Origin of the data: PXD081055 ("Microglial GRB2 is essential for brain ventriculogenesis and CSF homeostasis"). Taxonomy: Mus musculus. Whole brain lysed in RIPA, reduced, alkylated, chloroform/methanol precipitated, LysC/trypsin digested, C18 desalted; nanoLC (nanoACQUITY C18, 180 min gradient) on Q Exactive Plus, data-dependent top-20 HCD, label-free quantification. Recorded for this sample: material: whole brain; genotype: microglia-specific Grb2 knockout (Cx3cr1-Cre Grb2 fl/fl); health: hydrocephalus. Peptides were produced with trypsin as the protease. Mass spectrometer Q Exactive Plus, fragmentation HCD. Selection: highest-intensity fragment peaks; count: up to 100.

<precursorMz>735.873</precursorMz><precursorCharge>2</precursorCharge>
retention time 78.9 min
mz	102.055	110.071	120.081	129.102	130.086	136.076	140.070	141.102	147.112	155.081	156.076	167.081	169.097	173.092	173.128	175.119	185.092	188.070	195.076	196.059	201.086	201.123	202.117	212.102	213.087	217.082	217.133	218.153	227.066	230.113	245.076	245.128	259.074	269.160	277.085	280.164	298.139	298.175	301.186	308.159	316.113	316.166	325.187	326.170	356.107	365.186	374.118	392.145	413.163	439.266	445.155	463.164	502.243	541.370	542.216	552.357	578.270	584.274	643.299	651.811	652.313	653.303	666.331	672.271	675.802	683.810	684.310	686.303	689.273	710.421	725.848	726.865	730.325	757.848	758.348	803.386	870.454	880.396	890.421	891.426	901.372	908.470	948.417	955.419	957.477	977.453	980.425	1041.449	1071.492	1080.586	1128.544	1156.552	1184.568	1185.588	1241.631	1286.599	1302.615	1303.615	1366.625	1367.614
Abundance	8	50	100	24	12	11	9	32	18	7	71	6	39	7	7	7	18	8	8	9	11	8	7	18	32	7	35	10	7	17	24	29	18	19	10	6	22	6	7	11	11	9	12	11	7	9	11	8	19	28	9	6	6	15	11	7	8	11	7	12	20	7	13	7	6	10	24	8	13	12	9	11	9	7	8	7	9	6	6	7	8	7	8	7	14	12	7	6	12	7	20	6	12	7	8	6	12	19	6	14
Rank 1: QTIGNSC[Carbamidomethyl]GTIGLIH (firm)
Monoisotopic mass: 1469.7297 Da | Cleavages seen: 9 of 13 | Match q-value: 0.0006 | Source protein: Ubiquitin carboxyl-terminal hydrolase isozyme L1 (Uchl1, Q9R0P9) | Location: 84-97 | Organism: Mus musculus | Observed mass: 1469.731 Da | Specificity: one end was not made by the enzyme
Explained peaks:
156.076,y1 +H
269.160,y2 +I
439.266,y4 +GL
552.357,y5 +I
710.421,y7 +GT
870.454,y8 +C[Carbamidomethyl]
957.477,y9 +S
1128.544,y11 +GN
1241.631,y12 +I
230.113,b2 +QT
212.102,b2-H2O
213.087,b2-NH3
325.187,b3-H2O
326.170,b3-NH3
584.274,b6-NH3
901.372,b9-H2O
1071.492,b11-H2O
1184.568,b12-H2O
202.117,a2
726.865,precursor-H2O 2+
110.071,imm. H